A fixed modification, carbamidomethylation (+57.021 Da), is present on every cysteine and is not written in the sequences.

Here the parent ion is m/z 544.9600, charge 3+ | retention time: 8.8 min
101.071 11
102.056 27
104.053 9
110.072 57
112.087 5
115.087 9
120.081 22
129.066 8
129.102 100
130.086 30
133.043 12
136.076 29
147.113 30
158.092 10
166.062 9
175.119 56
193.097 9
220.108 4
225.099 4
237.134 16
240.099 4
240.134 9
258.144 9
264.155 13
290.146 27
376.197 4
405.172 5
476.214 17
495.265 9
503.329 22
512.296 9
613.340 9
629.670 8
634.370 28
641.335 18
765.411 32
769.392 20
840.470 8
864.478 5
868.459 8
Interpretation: QRVQEQVMMTVKR - very strong, 99%
PTMs: none
Elemental formula: C67H121N23O20S2
Precursor mass error: -1.1 ppm
Backbone bonds with an ion: 7 of 12
Protein's organism: Homo sapiens
Neutral mass: 1631.858 Da
Ion assignments: 175.119 is y1 | 765.411 is y6 | 634.370 is y5 | 102.056 is Imm-E | 503.329 is y4 | 769.392 is b6 | 641.335 is b5 | 101.071 is a1 | 158.092 is y1-NH3 | 104.053 is Imm-M | 613.340 is a5 | 512.296 is b4 | 495.265 is b4-NH3 | 840.470 is a7 | 868.459 is b7 | 864.478 is y7 | 112.087 is Imm-R-NH3 | 376.197 is b6-H2O^2

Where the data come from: Derived from Homo sapiens. The sample: strain: HUVEC (primary human umbilical vein endothelial cells); material: cell culture supernatant (secretome); treatment: interleukin-1 beta; method: shotgun LC-MS/MS, Q Exactive. Digestion was done with trypsin. Acquired with HCD fragmentation.